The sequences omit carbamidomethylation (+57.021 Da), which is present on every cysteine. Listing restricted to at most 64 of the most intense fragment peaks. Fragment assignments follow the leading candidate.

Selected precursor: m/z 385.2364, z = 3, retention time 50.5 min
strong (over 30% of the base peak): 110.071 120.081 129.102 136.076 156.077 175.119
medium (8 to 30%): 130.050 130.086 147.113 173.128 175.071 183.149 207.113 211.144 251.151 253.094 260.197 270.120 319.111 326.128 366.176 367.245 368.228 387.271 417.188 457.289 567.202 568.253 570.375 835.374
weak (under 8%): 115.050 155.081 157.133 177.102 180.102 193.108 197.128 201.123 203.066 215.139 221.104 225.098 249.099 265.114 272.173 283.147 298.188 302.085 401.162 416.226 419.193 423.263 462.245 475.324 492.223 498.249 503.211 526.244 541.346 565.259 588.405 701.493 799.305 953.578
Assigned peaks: 147.113 y1 | 475.324 y4 | 588.405 y5 | 701.493 y6 | 953.578 y8 | 201.123 b2 | 129.102 y1-H2O | 130.086 y1-NH3 | 173.128 a2 | 110.071 Imm-H
Putative peptide: SLDHLISLKK
Chance of being right: 0.99
Modified residues: none
Chemical formula: C52H92N14O15
Share of listed intensity explained: 22%
Cleavages seen: 5 of 9
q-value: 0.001
Observed mass: 1152.687 Da
Order not fixed by the main ion series: S1-L2, D3-H4, S7-K9

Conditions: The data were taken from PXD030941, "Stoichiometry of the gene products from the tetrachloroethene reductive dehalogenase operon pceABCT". Protein digestion was performed with trypsin. The peptides were measured on Orbitrap Exploris 480.